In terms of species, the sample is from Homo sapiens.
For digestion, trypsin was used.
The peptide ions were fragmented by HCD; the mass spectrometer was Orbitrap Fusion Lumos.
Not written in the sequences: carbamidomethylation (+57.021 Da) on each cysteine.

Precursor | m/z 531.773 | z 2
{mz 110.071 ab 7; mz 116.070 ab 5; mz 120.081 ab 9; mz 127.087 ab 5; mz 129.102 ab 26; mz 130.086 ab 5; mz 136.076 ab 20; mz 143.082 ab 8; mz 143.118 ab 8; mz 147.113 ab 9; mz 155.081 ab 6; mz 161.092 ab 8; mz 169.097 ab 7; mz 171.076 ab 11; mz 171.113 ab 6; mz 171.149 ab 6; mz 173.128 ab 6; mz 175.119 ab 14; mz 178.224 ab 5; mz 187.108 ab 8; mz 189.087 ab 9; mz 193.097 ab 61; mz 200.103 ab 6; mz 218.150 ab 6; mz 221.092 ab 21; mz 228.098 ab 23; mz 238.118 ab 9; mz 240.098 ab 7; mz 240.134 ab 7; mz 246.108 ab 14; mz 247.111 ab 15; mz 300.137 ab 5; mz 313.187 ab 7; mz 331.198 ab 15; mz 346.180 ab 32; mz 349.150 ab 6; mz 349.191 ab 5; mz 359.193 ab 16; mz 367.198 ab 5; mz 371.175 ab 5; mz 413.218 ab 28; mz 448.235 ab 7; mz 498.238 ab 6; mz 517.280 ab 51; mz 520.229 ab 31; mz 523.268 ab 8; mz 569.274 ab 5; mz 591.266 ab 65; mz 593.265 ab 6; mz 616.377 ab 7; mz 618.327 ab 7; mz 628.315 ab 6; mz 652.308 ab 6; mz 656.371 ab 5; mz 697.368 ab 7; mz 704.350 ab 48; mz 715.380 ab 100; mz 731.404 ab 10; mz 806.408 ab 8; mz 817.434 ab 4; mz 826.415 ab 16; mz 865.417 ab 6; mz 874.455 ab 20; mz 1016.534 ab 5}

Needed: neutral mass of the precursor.
Result 1061.531 Da; calc: (m/z − 1.00728) × 2.

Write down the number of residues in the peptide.
A total of 10 residues.

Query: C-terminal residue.
R, that is, arginine.

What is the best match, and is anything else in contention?
STGLIAGQCR, 0.99

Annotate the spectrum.
175.119 is y1; 520.229 is y4; 591.266 is y5; 704.350 is y6; 817.434 is y7; 874.455 is y8; 189.087 is b2; 246.108 is b3; 359.193 is b4; 171.076 is b2-H2O; 228.098 is b3-H2O; 161.092 is a2; 331.198 is a4

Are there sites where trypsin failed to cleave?
Zero.

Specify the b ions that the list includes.
b2, b3 and b4.

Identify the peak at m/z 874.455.
m/z 874.455 represents y8, namely the last 8 residues (GLIAGQCR), charge 1+.